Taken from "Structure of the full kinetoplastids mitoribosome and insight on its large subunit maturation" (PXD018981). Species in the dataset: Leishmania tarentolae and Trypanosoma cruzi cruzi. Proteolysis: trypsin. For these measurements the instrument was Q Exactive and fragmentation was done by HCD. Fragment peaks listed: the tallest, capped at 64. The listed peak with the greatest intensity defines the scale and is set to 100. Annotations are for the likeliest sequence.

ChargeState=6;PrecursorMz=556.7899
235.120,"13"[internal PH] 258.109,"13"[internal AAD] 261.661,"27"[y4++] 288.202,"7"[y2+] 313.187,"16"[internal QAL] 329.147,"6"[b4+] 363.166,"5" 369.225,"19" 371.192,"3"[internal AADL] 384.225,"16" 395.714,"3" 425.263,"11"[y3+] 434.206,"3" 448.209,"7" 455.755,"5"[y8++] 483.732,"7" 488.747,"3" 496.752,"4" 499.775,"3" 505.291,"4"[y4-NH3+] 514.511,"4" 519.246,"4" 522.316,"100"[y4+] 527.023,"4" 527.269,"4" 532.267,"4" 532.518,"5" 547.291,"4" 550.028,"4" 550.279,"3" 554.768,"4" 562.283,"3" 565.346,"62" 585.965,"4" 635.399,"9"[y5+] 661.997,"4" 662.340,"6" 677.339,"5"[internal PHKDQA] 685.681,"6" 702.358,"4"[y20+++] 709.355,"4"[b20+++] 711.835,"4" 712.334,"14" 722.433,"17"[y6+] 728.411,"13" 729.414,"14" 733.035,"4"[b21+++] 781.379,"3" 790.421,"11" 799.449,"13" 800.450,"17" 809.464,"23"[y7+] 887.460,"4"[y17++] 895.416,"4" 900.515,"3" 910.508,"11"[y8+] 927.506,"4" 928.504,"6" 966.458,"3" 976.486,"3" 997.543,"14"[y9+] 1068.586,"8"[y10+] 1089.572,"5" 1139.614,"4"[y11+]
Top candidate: AAADLPHKDQALPPHPQSHNAAASTSSLPHLR
How sure: 0.90
Other contenders: nothing close
Modified residues: none | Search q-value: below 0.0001 | Organism: Leishmania tarentolae | Observed mass: 3334.696 Da | Order not shown by the fragments: A1-D4, L5-L12, P13-H15, P16-N20, L31-R32